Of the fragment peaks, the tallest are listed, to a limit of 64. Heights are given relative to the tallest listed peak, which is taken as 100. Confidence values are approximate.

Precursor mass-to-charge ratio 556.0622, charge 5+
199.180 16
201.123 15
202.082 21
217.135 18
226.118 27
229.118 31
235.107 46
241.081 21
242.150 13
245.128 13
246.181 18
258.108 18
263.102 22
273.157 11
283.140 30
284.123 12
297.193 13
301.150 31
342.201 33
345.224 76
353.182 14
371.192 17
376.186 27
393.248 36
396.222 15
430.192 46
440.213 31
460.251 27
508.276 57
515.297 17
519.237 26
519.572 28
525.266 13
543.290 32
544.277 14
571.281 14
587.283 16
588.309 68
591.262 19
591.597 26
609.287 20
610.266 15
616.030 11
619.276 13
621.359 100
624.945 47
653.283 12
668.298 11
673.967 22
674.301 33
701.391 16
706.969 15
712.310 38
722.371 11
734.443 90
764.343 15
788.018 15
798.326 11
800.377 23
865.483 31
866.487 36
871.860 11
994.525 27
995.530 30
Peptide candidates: unknown

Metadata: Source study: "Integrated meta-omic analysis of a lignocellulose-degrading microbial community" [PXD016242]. Sample conditions: organism: SEM1b microbial consortium (Ruminiclostridium thermocellum, Coprothermobacter proteolyticus, Methanothermobacter thermautotrophicus and others); material: cells from culture; medium: spruce cellulose medium; time: 18 h. The digest was prepared with trypsin. Peptides were fragmented with HCD and the spectra were recorded on Q Exactive.